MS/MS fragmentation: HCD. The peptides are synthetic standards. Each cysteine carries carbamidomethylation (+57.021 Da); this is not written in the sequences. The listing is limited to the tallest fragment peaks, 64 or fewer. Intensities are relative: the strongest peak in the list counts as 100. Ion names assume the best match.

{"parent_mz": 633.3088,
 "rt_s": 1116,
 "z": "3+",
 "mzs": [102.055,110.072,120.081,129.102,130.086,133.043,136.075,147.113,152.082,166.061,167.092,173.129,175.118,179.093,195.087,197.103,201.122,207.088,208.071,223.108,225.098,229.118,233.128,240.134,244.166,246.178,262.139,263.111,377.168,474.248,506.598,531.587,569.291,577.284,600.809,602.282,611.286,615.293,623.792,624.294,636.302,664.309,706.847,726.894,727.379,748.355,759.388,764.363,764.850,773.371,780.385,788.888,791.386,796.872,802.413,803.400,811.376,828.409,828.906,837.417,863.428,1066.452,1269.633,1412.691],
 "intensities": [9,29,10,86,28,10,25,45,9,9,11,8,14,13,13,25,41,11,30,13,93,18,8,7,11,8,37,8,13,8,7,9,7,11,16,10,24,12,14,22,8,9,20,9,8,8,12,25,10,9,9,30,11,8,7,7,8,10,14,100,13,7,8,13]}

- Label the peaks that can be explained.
  147.113: y1 | 262.139: y2 | 377.168: y3 | 577.284: y5 | 664.309: y6 | 811.376: y7 | 788.888: y13++ | 837.417: y14++ | 225.098: b2 | 129.102: y1-H2O | 130.086: y1-NH3 | 828.409: y14-H2O++ | 828.906: y14-NH3++ | 207.088: b2-H2O | 197.103: a2 | 173.129: int. SL-CO | 201.122: int. SL | 229.118: int. LD | 110.072: immonium H | 120.081: immonium F

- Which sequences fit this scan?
  1. SHPPRQQQQFSSLDDK (confident, 99%)

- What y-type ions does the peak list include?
  y1, y2, y3, y5, y6, y7, y13 and y14.